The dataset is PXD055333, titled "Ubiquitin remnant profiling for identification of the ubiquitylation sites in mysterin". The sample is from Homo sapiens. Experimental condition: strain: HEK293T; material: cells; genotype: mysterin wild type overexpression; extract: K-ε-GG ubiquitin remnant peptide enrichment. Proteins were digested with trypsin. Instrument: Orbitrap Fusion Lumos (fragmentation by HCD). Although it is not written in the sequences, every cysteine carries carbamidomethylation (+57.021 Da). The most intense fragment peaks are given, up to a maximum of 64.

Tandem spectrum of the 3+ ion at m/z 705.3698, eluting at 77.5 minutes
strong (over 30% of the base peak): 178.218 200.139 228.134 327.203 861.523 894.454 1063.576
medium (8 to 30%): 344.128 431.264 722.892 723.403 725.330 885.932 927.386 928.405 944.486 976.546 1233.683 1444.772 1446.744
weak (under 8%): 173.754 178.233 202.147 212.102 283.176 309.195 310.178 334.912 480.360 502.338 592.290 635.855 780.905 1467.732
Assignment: NLVPMDPNGLSDPYVK[+114.0429]LK (prob. 90%)
Modifications: a diglycine remnant of ubiquitin on K16; Formula: C94H152N24O29S; Calculated monoisotopic mass: 2113.0878 Da; Error: -0.1 ppm; Backbone bonds with an ion: 8 of 17; Organism: Homo sapiens; Residues whose order the peaks leave open: N1-L2, P4-D6, P7-N8, G9-L10, P13-V15, K16-K18
Peak annotations: a2 = 200.14, int(PN) = 212.10, b2 = 228.13, b3-H2O = 309.20, b3-NH3 = 310.18, b3 = 327.20, int(PMD) = 344.13, y6++ = 431.26, y3 = 502.34, y12++ = 722.89, y6 = 861.52, y15-NH3++ = 885.93, y15++ = 894.45, y7 = 976.55, y8 = 1063.58, y10 = 1233.68, y12 = 1444.77